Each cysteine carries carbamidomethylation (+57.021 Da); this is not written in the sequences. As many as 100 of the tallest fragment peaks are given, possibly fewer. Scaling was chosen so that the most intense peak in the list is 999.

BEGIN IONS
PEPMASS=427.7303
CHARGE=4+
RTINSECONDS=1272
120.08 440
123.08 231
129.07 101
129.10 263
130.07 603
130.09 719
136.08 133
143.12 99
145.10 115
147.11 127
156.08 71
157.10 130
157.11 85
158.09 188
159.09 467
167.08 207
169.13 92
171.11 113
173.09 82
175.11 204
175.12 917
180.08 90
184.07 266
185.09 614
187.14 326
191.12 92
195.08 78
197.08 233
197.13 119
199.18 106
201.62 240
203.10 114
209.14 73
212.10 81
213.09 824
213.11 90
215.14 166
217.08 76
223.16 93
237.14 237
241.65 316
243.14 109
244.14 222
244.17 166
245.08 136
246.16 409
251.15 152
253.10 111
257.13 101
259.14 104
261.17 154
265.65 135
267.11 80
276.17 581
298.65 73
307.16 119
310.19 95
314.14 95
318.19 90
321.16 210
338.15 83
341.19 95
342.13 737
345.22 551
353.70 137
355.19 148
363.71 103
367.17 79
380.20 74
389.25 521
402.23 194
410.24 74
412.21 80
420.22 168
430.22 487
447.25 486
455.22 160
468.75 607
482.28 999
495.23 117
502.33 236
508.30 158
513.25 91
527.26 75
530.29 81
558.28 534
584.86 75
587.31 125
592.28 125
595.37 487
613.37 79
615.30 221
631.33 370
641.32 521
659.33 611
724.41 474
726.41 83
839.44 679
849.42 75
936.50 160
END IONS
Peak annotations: 175.12 (y1 +R); 246.16 (y2 +A); 345.22 (y3 +V); 482.28 (y4 +H); 241.65 (y4^2); 595.37 (y5 +I); 724.41 (y6 +E); 839.44 (y7 +D); 420.22 (y7^2); 936.50 (y8 +P); 468.75 (y8^2); 244.14 (b2 +RS); 430.22 (b3 +W); 558.28 (b4 +Q); 659.33 (b5 +T); 157.11 (y1-H2O); 158.09 (y1-NH3); 353.70 (y6-H2O^2); 631.33 (y11-NH3^2); 412.21 (b3-H2O); 641.32 (b5-H2O); 321.16 (b5-H2O^2); 402.23 (a3); 530.29 (a4); 143.12 (int(VA-CO)); 171.11 (int(VA)); 185.09 (int(PD-CO)); 187.14 (int(TL-CO)); 197.13 (int(TL-H2O)); 209.14 (int(HV-CO)); 213.09 (int(PD)); 215.14 (int(TL)); 217.08 (int(DE-CO)); 223.16 (int(IH-CO)); 237.14 (int(HV)); 243.14 (int(EI)); 245.08 (int(DE)); 251.15 (int(IH)); 342.13 (int(PDE)); 455.22 (int(LPDE)); 592.28 (int(PDEIH)); 159.09 (imm. W)
Potential peptides:
1. RSWQTLPDEIHVAR	near certain, 99%
Precursor error: +4.0 ppm
Matched intensity: 59%
Cleavages seen: 12 of 13
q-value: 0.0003
Protein match: Uncharacterized protein (NITMOv2_3176, A0A0K2GF38)
Protein positions: 424-437
Organism: Nitrospira moscoviensis
Neutral mass: 1706.892 Da

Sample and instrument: The sample material stems from Nitrospira moscoviensis. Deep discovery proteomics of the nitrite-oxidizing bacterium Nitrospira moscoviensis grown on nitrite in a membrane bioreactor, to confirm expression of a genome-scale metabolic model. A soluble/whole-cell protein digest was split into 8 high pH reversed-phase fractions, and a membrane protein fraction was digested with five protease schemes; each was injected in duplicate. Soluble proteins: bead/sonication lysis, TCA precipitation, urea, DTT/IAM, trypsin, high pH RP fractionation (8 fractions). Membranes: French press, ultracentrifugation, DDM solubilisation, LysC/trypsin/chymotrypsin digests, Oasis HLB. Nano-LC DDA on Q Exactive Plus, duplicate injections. Conditions of this sample: strain: M-1; genome: NZ_CP011801.1; material: cells; medium: NOB mineral salts medium with nitrite; setting: membrane bioreactor, steady state; extract: membrane protein fraction (DDM solubilised). Enzyme: trypsin.